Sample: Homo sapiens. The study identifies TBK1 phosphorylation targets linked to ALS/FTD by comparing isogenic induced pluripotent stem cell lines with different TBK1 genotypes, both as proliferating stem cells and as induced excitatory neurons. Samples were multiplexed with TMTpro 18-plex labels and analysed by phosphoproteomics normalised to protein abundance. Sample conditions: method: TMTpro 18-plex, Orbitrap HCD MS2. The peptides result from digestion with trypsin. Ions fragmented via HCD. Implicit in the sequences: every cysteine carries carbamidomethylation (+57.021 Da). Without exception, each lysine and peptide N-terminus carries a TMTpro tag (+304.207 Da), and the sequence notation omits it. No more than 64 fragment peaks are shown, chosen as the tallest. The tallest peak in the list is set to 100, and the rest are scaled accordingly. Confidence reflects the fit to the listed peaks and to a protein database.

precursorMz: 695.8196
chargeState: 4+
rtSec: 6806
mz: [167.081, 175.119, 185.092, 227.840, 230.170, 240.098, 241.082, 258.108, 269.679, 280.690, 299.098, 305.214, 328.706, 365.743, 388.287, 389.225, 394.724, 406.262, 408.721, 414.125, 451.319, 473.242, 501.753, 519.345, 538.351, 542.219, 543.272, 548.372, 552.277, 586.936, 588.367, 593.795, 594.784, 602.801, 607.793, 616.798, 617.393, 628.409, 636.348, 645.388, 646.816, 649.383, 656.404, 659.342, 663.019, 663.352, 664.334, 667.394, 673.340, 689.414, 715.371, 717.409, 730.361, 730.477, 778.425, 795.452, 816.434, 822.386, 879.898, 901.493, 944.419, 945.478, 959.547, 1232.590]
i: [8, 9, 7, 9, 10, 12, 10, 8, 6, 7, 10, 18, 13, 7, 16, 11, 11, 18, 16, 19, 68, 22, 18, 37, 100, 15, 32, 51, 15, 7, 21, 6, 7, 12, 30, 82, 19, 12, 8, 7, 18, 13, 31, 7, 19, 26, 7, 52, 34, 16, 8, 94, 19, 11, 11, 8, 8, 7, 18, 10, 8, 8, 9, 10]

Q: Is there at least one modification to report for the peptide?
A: Yep: phosphorylation on S11.

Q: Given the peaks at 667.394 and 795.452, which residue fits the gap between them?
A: The gap comes to 128.058. The residue that fits is glutamine (Q), residue mass 128.059.

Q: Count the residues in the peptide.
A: 18 residues in total.

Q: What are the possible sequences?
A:
- TLHCEGTEINS[Phospho]DDEQESK 0.98

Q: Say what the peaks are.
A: y2 = 538.351, b8^2 = 616.798, y1 = 451.319, y3 = 667.394, b2 = 519.345, b9^2 = 673.340, b7-H2O^2 = 543.272, b3 = 656.404, b8-H2O^2 = 607.793, b5^2 = 473.242, b10^2 = 730.361, whole tag = 305.214, b13-H3PO4^2 = 879.898, b1 = 406.262, b6^2 = 501.753, b4^2 = 408.721, b7^2 = 552.277, b3^2 = 328.706, y3-H2O = 649.383, int(EQ-H2O) = 240.098, a3 = 628.409, y4-H2O^2 = 389.225, y4-NH3 = 778.425, b8 = 1232.590, b5 = 945.478, b14-H3PO4^2 = 944.419, y4 = 795.452, b4 = 816.434, int(EQ) = 258.108, b12-H3PO4^2 = 822.386, b9-H2O^2 = 664.334, y2^2 = 269.679

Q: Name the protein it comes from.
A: Condensin complex subunit 3 (NCAPG, Q9BPX3), residues 664 to 681.

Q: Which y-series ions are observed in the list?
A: y1, y2, y3 and y4.